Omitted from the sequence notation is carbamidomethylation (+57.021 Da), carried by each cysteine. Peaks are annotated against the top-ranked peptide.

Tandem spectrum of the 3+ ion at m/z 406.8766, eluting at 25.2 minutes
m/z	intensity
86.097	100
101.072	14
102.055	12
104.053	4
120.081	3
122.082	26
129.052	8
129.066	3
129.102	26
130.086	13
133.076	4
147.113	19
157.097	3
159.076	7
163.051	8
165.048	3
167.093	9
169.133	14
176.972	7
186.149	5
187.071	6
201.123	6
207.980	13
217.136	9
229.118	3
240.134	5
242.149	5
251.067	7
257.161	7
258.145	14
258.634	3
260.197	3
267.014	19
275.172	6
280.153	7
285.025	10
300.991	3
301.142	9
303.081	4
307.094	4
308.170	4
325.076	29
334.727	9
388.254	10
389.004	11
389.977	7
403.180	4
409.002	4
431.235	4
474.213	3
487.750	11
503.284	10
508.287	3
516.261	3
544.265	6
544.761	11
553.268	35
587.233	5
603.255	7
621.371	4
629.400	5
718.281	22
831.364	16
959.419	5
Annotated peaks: 86.10 -> imm. L/I, 101.07 -> imm. Q, 102.06 -> imm. E, 104.05 -> imm. M, 129.10 -> y1-H2O+, 130.09 -> y1-NH3+, 147.11 -> y1+, 159.08 -> DA-CO internal, 187.07 -> DA internal, 201.12 -> b3++, 217.14 -> a2+, 229.12 -> DL internal, 242.15 -> LQ internal, 257.16 -> y2-H2O+, 258.15 -> y2-NH3+, 258.63 -> b4++, 275.17 -> y2+, 388.25 -> y3+, 474.21 -> MRDA internal, 487.75 -> y8++, 503.28 -> y4+, 516.26 -> b4+, 544.27 -> y9-H2O++, 544.76 -> y9-NH3++, 553.27 -> y9++, 831.36 -> b7+
Likeliest peptide: LMRDAEDLQK (0.99)
Modifications: none
Theoretical neutral mass: 1217.6074 Da
Bonds covered: 8 of 9
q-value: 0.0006
Source protein: Apolipoprotein E (Apoe, P08226)
Protein positions: 158-167
Species: Mus musculus

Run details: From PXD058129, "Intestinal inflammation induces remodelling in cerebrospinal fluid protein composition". In terms of species, the sample is from Mus musculus. Experimental condition: material: cerebrospinal fluid; extract: ENRICH-iST bead enrichment. The digestion used trypsin. MS instrument: Q Exactive.